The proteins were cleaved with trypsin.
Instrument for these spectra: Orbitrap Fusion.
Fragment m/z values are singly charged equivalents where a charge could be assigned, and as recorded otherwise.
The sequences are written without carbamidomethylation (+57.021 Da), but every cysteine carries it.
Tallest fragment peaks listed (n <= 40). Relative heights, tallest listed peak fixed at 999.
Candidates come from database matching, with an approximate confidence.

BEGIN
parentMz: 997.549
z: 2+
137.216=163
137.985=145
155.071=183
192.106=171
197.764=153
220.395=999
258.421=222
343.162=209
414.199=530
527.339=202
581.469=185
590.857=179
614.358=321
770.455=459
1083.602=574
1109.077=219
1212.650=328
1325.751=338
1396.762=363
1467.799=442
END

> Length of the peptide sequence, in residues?
Peptide length = 20 residues.

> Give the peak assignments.
527.339,y(5)
614.358,y(6) +S
770.455,y(8) +GV
1083.602,y(11) +ALE
1212.650,y(12) +E
1325.751,y(13) +L
1396.762,y(14) +A
1467.799,y(15) +A
343.162,b(3) +IND
414.199,b(4) +A

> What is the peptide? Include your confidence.
INDAIAALEALEGVSGPVVR
Conf.: 99%